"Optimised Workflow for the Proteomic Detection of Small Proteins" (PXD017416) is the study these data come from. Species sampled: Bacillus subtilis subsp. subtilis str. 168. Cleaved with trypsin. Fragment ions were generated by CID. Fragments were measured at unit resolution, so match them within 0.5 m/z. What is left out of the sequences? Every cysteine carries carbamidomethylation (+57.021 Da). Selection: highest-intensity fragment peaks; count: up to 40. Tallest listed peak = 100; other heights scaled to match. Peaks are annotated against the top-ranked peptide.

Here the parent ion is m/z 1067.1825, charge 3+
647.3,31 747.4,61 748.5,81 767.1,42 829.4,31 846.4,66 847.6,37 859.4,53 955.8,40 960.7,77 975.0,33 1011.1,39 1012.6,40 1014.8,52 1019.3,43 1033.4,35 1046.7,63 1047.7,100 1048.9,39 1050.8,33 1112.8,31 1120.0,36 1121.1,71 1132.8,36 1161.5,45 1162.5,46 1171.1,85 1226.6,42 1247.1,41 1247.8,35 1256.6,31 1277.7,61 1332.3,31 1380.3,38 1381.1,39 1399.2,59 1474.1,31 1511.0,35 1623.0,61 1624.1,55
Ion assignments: 647.3 [y6], 748.5 [y7 +T], 1047.7 [y10 +SLV], 846.4 [y17^2], 1171.1 [y23^2], 1623.0 [b15], 955.8 [b18^2 +ADT], 960.7 [b9 or y9], 1624.1 [b15 isotope]
Proposed sequence: FLEADIGITGCNFAIADTGSVSLVTNEGN[+0.9840]GR
Match probability: 40%
Not ruled out: FLEADIGITGCNFAIADTGSVSLVTN[+0.9840]EGNGR - 25%; FLEADIGITGCNFAIADTGSVSLVTNEGNGR selected as M+1 - 10%; FLEADIGITGCN[+0.9840]FAIADTGSVSLVTNEGNGR - 10%
Source protein: Lactate utilization protein B (lutB, O07021)
Protein positions: 197-227
Organism: Bacillus subtilis
Precursor neutral mass: 3198.526 Da